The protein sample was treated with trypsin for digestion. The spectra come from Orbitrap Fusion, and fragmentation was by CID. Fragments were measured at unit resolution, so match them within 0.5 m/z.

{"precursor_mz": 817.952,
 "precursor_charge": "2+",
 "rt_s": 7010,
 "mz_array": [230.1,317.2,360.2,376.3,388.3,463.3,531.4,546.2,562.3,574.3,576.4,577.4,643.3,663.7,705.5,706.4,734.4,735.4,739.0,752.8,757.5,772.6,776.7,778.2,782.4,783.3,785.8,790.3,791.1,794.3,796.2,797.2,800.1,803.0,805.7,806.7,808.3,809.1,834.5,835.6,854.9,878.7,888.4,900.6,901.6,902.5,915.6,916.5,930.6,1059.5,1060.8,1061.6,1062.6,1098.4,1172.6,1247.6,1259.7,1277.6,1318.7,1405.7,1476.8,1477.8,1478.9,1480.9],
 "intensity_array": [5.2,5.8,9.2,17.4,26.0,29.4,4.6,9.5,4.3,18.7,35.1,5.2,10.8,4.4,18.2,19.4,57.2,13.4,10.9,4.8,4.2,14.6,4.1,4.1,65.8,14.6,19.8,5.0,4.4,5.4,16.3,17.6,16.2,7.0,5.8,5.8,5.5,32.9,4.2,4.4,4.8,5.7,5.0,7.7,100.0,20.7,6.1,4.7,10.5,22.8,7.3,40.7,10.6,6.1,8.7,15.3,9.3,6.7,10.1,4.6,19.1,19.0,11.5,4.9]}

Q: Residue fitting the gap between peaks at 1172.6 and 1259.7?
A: Gap 87.1: serine (S), residue mass 87.0.

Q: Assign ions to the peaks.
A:
mz,ion
376.3,y1 +K(tmt)
463.3,y2 +S
576.4,y3 +I
705.5,y4 +E
901.6,y6 +PV
1061.6,y7 +C(cam)
531.4,y7++
1247.6,y8 +W
1318.7,y9 +A
317.2,b1 +(tmt)-S
388.3,b2 +A
574.3,b3 +W
734.4,b4 +C(cam)
930.6,b6 +PV
1059.5,b7 +E
1172.6,b8 +I
1259.7,b9 +S
360.2,a2
546.2,a3
706.4,a4
809.1,prec-H2O++
577.4,y3 isotope
735.4,b4 isotope
902.5,y6 isotope
1062.6,y7 isotope

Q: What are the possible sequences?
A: (tmt)-SAWC(cam)PVEISK(tmt)
How sure: high